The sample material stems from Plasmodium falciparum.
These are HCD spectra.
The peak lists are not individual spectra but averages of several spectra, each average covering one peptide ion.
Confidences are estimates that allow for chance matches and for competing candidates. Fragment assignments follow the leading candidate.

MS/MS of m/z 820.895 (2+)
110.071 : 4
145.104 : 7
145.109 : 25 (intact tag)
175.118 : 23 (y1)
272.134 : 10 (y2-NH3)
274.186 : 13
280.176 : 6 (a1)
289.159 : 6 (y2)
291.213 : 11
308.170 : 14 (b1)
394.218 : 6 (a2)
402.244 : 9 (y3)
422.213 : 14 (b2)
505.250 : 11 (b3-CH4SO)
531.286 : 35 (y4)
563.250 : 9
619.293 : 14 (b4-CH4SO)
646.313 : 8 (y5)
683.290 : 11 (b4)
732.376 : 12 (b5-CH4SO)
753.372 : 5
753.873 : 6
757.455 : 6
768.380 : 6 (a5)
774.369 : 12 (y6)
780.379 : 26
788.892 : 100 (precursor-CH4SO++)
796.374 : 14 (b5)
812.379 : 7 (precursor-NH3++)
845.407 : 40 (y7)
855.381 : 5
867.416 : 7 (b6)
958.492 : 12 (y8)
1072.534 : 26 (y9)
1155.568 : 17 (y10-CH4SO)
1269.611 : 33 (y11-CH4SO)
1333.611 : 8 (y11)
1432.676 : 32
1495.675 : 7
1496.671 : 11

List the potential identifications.
[iTRAQ4plex]-YNM[Oxidation]NIAQDEINR
Match confidence: 0.99
Alternatives: none in contention

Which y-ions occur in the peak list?
y1, y2, y3, y4, y5, y6, y7, y8, y9 and y11.

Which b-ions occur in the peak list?
b1, b2, b4, b5 and b6.

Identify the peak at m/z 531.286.
Assignment for m/z 531.286: y4, i.e. the last 4 residues (EINR), charge 1+.